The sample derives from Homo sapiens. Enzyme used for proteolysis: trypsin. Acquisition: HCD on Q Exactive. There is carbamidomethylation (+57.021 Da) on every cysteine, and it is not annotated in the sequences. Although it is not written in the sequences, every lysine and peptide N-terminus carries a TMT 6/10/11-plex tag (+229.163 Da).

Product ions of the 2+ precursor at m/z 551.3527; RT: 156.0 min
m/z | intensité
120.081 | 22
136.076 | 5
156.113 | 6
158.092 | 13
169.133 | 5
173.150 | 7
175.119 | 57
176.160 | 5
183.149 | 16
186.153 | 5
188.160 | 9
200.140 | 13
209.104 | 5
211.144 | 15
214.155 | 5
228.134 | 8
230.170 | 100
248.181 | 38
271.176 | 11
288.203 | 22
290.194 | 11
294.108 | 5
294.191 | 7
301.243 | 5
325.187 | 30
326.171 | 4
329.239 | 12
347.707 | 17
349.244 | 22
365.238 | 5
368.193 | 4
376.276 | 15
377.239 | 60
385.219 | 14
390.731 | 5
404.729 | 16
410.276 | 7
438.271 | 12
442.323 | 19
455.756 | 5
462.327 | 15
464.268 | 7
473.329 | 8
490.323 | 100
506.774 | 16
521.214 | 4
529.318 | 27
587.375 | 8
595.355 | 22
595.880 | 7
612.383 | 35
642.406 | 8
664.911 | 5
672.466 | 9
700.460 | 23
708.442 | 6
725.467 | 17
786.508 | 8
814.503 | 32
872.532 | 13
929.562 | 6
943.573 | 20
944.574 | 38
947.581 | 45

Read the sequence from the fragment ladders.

With a charge of 2+, the precursor at m/z 551.3527 amounts to 1100.691 Da as a neutral molecule.

Starting from water plus a proton (19.018), the y series reads from the C-terminus:
y1 175.119: +156.101 = R
y2 288.203: +113.084 = L/I
y(n) 612.383: +324.180 = a stretch of undetermined residues
y(n) 725.467: +113.084 = L/I
MH+ minus the last y ion: 376.23 = F with the terminal +229.16

b-ion ladder, read starting at the N-terminus, from a single proton (1.007):
b1 377.239: +376.232 = F with the terminal +229.16
b2 490.323: +113.084 = L/I
b3 587.375: +97.052 = P
b4 700.460: +113.085 = L/I
b5 814.503: +114.043 = N
Delta (MH+ - H2O - last b): 269.18 = a gap consistent with L/I + R

Peptide match FLPLNIR; calc. mass 1100.691 Da. Telling L from I takes more than these masses.

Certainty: 0.99
Peak annotations: 120.081 immonium F | 158.092 y1-NH3+ | 175.119 y1+ | 183.149 int. LP-CO | 200.140 int. LN-CO | 211.144 int. LP | 228.134 int. LN | 230.170 intact tag | 271.176 y2-NH3+ | 288.203 y2+ | 325.187 int. PLN | 349.244 a1+ | 377.239 b1+ | 385.219 y3-NH3+ | 438.271 int. LPLN | 462.327 a2+ | 490.323 b2+ | 587.375 b3+ | 595.355 y5-NH3+ | 612.383 y5+ | 672.466 a4+ | 700.460 b4+ | 708.442 y6-NH3+ | 725.467 y6+ | 786.508 a5+ | 814.503 b5+